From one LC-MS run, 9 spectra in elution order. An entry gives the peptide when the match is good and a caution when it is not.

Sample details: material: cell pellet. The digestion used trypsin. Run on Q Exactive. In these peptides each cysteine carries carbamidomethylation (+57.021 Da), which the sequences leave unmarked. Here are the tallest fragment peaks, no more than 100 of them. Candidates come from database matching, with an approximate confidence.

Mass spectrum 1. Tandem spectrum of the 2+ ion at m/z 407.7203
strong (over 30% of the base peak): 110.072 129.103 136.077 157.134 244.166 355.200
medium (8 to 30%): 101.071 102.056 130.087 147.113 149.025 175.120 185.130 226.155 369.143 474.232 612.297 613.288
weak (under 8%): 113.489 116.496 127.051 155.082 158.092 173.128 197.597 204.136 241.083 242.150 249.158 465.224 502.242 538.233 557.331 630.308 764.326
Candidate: ALQEEPK [0.75]
Precursor neutral mass: 813.426 Da
What each peak is: 101.071 is imm. Q; 102.056 is imm. E; 129.103 is y1-H2O; 130.087 is y1-NH3; 147.113 is y1; 157.134 is a2; 185.130 is b2; 226.155 is y2-H2O; 242.150 is LQ internal; 244.166 is y2; 355.200 is y3-H2O; 502.242 is y4; 612.297 is y5-H2O; 613.288 is y5-NH3; 630.308 is y5

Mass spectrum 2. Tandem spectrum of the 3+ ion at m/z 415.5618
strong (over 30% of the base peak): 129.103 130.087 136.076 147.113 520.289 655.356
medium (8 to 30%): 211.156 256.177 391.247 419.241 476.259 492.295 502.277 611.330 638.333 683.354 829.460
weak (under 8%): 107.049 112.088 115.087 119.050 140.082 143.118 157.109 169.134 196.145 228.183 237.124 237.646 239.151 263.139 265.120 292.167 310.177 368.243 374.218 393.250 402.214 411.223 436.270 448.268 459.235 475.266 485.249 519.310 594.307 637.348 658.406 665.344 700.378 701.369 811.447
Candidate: unknown
Precursor neutral mass: 1243.664 Da

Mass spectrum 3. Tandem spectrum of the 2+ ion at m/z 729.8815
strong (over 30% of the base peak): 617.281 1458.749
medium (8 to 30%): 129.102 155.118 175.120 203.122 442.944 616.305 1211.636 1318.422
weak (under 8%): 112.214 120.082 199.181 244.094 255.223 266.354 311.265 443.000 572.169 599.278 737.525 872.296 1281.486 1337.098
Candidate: unknown
Precursor neutral mass: 1457.748 Da

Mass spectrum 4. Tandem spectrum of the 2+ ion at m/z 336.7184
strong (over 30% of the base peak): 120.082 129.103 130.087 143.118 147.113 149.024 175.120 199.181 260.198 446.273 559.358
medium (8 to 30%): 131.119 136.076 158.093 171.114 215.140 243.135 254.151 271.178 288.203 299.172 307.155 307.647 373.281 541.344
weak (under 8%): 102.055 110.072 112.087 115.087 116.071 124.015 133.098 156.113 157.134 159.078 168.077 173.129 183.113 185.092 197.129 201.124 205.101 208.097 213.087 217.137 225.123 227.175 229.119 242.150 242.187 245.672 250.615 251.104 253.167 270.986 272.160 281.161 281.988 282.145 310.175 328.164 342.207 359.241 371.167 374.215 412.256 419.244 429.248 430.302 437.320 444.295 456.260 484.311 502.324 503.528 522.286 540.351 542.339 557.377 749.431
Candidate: not identified
Precursor neutral mass: 671.422 Da

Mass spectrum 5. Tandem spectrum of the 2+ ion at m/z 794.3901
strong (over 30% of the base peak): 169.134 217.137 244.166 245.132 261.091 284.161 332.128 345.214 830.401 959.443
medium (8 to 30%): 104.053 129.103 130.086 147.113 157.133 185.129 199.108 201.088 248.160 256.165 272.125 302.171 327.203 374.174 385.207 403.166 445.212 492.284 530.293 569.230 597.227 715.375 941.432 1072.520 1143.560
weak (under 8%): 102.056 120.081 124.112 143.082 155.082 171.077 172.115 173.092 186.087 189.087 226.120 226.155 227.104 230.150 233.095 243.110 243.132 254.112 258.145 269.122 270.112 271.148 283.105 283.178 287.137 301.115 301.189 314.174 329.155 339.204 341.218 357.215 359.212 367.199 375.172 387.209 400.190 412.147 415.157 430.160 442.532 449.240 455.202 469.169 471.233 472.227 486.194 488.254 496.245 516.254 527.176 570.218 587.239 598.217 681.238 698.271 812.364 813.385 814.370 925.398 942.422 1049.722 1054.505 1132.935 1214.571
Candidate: not identified
Precursor neutral mass: 1586.766 Da

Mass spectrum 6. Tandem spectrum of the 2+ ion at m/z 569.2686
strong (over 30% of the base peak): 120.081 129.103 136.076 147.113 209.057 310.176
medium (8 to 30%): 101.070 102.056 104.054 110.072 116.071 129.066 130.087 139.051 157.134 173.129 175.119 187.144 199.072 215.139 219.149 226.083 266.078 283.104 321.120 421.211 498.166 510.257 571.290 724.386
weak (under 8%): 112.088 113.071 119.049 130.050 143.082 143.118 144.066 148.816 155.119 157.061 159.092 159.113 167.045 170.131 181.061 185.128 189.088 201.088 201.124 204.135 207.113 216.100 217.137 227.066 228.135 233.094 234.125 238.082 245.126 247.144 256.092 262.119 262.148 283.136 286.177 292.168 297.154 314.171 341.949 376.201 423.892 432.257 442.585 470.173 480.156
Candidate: [Gln->pyro-Glu]-QNGMTLAEYK [0.85]
Molecular formula: C49H76N12O17S; Theoretical neutral mass: 1136.5172 Da; Intensity explained: 62%; From protein: Basic membrane protein (tpn39b, A0A0B7GTT8); Protein positions: 132-141; Precursor neutral mass: 1136.523 Da; Order taken from the database: Q1-N2, T5-L6, A7-E8
What each peak is: 101.070 is imm. Q; 102.056 is imm. E; 104.054 is imm. M; 129.103 is y1-H2O; 130.087 is y1-NH3; 136.076 is imm. Y; 147.113 is y1; 157.134 is LA-CO internal; 185.128 is LA internal; 187.144 is TL-CO internal; 201.088 is AE internal; 209.057 is b2-NH3; 215.139 is TL internal; 226.083 is b2; 233.094 is MT internal; 266.078 is b3-NH3; 283.104 is b3; 286.177 is TLA internal; 292.168 is y2-H2O; 310.176 is y2; 314.171 is LAE internal; 421.211 is y3-H2O; 498.166 is b5-NH3; 510.257 is y4; 724.386 is y6

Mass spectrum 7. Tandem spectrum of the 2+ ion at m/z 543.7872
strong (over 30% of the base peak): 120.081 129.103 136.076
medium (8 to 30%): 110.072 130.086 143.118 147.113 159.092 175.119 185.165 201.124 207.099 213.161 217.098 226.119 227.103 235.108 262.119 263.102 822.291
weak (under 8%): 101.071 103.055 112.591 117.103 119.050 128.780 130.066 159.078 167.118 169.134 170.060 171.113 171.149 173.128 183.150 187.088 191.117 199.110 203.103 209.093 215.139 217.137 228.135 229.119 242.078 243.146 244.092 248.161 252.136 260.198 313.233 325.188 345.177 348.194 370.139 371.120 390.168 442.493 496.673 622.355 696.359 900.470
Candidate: unassigned
Precursor neutral mass: 1085.560 Da

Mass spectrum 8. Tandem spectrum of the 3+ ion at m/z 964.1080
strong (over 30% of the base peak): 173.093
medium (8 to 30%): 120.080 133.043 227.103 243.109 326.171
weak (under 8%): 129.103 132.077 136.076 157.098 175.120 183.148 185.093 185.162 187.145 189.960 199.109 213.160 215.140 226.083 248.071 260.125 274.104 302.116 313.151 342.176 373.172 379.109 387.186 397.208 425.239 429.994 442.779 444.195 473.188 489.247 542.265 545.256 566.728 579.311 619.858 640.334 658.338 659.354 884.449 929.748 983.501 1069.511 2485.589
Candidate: LTGDVTAPEVVLDSGCFFSGVCSMTSPG [0.90]
Molecular formula: C123H192N30O44S3; Theoretical neutral mass: 2889.2871 Da; Intensity explained: 70%; From protein: Polymer-forming cytoskeletal protein (FUT82_00295, A0A0B7GV06); Protein positions: 93-120; Precursor neutral mass: 2889.302 Da; Order taken from the database: L1-T2, G3-D4, V5-A7, P8-E9, V11-T25, P27-G28
What each peak is: 120.080 is imm. F; 129.103 is GV-CO internal; 133.043 is imm. C(cam); 157.098 is GV internal; 173.093 is y2; 185.093 is SP internal; 187.145 is a2; 199.109 is PE-CO internal; 213.160 is VL internal; 215.140 is b2; 227.103 is PE internal; 248.071 is CS internal; 260.125 is y3; 274.104 is TGD internal; 326.171 is PEV internal; 373.172 is TGDV internal; 379.109 is CSM internal; 387.186 is b4; 397.208 is APEV internal; 425.239 is PEVV internal; 640.334 is b7-H2O; 658.338 is b7; 884.449 is b9; 983.501 is b10

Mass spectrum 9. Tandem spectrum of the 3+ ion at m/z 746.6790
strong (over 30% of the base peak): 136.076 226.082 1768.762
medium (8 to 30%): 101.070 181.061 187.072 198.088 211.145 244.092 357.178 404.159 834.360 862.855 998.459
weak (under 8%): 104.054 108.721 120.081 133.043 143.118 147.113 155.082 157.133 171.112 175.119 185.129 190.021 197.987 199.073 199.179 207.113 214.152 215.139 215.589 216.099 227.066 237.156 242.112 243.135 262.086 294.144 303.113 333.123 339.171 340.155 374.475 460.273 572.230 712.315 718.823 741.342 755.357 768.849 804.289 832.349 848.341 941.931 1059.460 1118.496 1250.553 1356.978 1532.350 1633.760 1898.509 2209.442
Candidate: unidentified
Precursor neutral mass: 2237.015 Da